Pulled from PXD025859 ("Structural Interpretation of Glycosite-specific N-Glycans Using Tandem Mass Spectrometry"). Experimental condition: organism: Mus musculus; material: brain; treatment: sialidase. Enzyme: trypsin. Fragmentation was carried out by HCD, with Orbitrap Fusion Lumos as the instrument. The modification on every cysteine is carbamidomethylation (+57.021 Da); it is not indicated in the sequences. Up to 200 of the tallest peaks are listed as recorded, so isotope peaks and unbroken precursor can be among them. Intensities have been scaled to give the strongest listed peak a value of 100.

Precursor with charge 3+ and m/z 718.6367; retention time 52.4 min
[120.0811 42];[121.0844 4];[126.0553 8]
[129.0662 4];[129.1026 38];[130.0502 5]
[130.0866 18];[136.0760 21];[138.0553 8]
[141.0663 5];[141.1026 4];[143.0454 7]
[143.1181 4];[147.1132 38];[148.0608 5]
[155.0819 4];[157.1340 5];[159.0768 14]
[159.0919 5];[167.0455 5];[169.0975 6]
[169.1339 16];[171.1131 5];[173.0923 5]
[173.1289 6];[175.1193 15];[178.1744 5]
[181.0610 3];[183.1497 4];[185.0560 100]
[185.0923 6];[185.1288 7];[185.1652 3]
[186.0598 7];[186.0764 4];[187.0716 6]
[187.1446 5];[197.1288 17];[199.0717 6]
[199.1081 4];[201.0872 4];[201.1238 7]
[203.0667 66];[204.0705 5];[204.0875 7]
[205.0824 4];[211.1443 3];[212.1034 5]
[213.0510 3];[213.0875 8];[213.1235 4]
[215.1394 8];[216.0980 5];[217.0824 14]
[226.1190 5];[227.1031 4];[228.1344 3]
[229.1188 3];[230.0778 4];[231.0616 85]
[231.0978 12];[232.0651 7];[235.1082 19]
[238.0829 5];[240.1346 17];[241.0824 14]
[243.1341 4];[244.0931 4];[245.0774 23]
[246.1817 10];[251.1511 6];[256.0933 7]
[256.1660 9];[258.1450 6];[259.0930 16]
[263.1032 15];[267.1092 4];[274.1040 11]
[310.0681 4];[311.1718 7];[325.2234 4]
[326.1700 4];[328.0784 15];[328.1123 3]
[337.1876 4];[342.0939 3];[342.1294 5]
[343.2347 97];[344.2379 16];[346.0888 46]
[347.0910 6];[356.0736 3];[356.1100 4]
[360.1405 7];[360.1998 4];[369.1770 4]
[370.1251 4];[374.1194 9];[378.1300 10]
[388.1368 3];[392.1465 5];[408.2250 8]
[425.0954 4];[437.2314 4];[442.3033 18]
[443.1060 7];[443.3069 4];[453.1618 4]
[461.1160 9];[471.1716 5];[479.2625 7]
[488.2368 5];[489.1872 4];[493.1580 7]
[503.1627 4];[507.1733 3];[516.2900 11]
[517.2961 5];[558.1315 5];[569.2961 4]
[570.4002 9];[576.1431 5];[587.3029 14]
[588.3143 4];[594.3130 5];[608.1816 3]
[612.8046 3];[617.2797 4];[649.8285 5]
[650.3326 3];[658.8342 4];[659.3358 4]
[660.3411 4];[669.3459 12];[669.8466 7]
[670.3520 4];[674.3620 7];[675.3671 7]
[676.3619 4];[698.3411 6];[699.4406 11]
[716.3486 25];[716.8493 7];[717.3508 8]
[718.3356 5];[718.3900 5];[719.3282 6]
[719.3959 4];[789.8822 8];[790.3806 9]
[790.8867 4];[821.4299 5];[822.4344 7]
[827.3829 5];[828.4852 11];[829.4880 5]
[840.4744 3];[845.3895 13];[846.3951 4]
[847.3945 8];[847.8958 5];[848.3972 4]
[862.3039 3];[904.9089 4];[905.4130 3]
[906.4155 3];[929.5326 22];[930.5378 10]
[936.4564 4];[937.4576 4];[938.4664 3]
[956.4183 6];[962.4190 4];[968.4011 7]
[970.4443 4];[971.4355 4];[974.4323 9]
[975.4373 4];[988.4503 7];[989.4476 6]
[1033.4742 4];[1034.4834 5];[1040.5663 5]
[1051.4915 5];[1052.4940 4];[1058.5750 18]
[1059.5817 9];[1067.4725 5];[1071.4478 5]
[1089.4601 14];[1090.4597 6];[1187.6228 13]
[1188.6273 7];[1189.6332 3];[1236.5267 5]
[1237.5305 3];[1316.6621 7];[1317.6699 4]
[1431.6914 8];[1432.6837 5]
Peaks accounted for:
147.1132 y1
246.1817 y2
343.2347 y3
442.3033 y4
570.4002 y5
699.4406 y6
828.4852 y7
929.5326 y8
1058.5750 y9
1187.6228 y10
594.3130 y10(2+)
1316.6621 y11
658.8342 y11(2+)
1431.6914 y12
716.3486 y12(2+)
789.8822 y13(2+)
847.3945 y14(2+)
904.9089 y15(2+)
962.4190 y16(2+)
231.0616 b2
346.0888 b3
461.1160 b4
576.1431 b5
129.1026 y1-H2O
130.0866 y1-NH3
325.2234 y3-H2O
1040.5663 y9-H2O
649.8285 y11-H2O(2+)
213.0510 b2-H2O
328.0784 b3-H2O
443.1060 b4-H2O
558.1315 b5-H2O
203.0667 a2
169.1339 internal VP-CO
197.1288 internal VP
213.0875 internal ET-H2O
217.0824 internal DE-CO
231.0978 internal ET
235.1082 internal DF-CO
240.1346 internal EK-H2O
241.0824 internal EE-H2O
245.0774 internal DE
258.1450 internal EK
259.0930 internal EE
263.1032 internal DF
342.1294 internal EET-H2O
356.1100 internal DEE-H2O
360.1405 internal EET
370.1251 internal EEE-H2O
374.1194 internal DEE
378.1300 internal DDF
388.1368 internal EEE
392.1465 internal FDE
488.2368 internal TEEK
489.1872 internal EEET
493.1580 internal DDDF
503.1627 internal DEEE
507.1733 internal DFDE
120.0811 imm(F)
121.0844 imm(F)+i
204.0705 a2+i
232.0651 b2+i
344.2379 y3+i
347.0910 b3+i
443.3069 y4+i
650.3326 y11-H2O(2+)+i
659.3358 y11(2+)+i
716.8493 y12(2+)+i
717.3508 y12(2+)+2i
790.3806 y13(2+)+i
790.8867 y13(2+)+2i
829.4880 y7+i
847.8958 y14(2+)+i
848.3972 y14(2+)+2i
905.4130 y15(2+)+i
930.5378 y8+i
1059.5817 y9+i
1188.6273 y10+i
1189.6332 y10+2i
1317.6699 y11+i
1432.6837 y12+i
Peptide call: DDDDDFDEEETEEKVPVK - secure, 99%
Chemical formula: C89H132N20O42
Precursor error: +3.5 ppm
Cleavages seen: 16 of 17
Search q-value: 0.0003
Protein's organism: Mus musculus
Neutral mass: 2152.888 Da
Termini: one end was not made by the enzyme
Stretches of unproven order: none